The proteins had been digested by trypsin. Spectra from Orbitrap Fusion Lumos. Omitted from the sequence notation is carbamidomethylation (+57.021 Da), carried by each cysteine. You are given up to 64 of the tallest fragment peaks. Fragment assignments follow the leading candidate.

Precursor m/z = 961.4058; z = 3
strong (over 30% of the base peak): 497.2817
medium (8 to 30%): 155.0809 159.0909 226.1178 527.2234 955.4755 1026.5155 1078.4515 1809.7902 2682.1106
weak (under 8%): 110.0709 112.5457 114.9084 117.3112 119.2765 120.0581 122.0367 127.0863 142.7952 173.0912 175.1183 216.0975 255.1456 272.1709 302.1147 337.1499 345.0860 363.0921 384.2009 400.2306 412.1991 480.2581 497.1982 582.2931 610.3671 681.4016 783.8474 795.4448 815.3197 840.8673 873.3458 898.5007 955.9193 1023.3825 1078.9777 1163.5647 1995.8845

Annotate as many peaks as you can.
175.1183 -> y1; 272.1709 -> y2; 400.2306 -> y4; 497.2817 -> y5; 610.3671 -> y6; 681.4016 -> y7; 795.4448 -> y8; 955.4755 -> y9; 1026.5155 -> y10; 1163.5647 -> y11; 582.2931 -> y11^2; 783.8474 -> y15^2; 840.8673 -> y16^2; 1809.7902 -> y17; 1995.8845 -> y19; 1078.4515 -> y20^2; 2682.1106 -> y25; 255.1456 -> y2-NH3; 480.2581 -> y5-NH3; 337.1499 -> b4-H2O; 173.0912 -> a2; 127.0863 -> internal PG-CO; 155.0809 -> internal PG; 226.1178 -> internal APG; 302.1147 -> internal WD; 412.1991 -> internal PGAW; 527.2234 -> internal PGAWD; 110.0709 -> imm H; 159.0909 -> imm W

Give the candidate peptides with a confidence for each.
1) EAPGAWDCSVENGGCEHACNAIPGAPR, probability 0.99

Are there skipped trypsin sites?
Missed cleavages: none.

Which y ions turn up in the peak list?
y1, y2, y4, y5, y6, y7, y8, y9, y10, y11, y15, y16, y17, y19, y20 and y25.